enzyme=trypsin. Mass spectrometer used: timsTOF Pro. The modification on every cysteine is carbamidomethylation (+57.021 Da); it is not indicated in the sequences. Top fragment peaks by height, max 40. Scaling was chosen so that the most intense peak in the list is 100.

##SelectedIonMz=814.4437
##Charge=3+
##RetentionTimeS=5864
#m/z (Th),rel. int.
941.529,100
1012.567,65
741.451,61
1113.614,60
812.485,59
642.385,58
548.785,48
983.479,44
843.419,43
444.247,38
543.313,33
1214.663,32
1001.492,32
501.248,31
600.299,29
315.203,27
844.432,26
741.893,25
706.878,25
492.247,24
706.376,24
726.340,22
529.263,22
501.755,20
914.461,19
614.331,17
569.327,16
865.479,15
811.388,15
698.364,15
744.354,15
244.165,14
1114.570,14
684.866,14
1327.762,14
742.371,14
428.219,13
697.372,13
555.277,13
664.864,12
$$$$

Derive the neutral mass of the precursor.
2440.309 Da, obtained as 3 × (m/z − 1.00728).

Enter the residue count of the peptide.
25 amino acid residues.

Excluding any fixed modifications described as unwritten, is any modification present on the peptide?
No reportable modification.

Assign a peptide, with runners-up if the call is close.
TALQDASGVASLLTTAEAVVVEAPK
Confidence: secure, 99%

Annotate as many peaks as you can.
941.529,y(9)
1012.567,y(10)
741.451,y(7)
1113.614,y(11)
812.485,y(8)
642.385,y(6)
983.479,b(11)-H2O
843.419,b(9)
444.247,y(4)
543.313,y(5)
1214.663,y(12)
1001.492,b(11)
600.299,b(6)
315.203,y(3)
726.340,b(8)-H2O
529.263,b(5)
914.461,b(10)
744.354,b(8)
244.165,y(2)
1114.570,b(12)
1327.762,y(13)

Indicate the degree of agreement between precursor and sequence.
Error in ppm: +1.3 (calculated m/z 814.4426).

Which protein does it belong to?
Heat shock protein 60 (EDS130_LOCUS11884, A0A814CMJ6, Adineta ricciae), residues 569 to 593 (other genes whose proteins hold it: 1).

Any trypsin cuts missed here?
None were missed.